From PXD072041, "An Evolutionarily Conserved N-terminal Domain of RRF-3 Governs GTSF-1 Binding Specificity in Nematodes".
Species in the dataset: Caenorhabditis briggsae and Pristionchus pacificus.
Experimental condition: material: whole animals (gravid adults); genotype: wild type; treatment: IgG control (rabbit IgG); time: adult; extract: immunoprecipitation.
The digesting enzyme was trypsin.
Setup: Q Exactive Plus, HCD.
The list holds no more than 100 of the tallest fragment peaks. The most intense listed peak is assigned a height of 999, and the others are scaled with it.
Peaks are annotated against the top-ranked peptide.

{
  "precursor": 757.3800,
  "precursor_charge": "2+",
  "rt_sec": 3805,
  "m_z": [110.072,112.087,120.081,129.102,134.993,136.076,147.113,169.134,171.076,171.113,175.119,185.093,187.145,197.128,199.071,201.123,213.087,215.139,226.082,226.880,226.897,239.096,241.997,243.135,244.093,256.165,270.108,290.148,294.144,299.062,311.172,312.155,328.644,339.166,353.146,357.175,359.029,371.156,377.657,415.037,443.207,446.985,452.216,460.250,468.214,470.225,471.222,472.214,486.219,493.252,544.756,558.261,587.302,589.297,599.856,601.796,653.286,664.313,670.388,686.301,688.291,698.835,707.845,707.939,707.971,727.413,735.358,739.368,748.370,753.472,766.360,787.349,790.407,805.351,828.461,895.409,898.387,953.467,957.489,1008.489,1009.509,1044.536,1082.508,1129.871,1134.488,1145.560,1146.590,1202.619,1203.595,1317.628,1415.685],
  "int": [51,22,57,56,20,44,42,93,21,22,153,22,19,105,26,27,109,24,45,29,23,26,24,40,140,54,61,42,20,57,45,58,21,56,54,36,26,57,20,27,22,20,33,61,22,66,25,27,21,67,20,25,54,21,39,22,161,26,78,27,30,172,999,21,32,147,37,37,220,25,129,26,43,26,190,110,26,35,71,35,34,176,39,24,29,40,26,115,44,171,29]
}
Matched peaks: 112.09 imm. R-NH3, 169.13 a2, 171.11 int(LG), 175.12 y1, 185.09 int(PD-CO), 197.13 b2, 213.09 int(PD), 270.11 int(PDG), 290.15 y2, 294.14 b3-H2O, 312.16 b3, 371.16 int(PDGT), 452.22 b5-H2O, 460.25 y4, 470.23 b5, 601.80 y12²⁺, 670.39 y6, 686.30 b7, 698.84 y14-H2O²⁺, 707.85 y14²⁺, 727.41 y7, 748.37 p-H2O²⁺, 787.35 b8, 828.46 y8, 957.49 y9, 1044.54 y10, 1202.62 y12, 1317.63 y13
Candidate: VPDGTSETGPLGLDR
ID confidence: 99%
Next best: none close
Monoisotopic mass: 1512.7420 Da
Precursor error: +2.3 ppm
Intensity explained: 57%
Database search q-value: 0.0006
Taxon: Pristionchus pacificus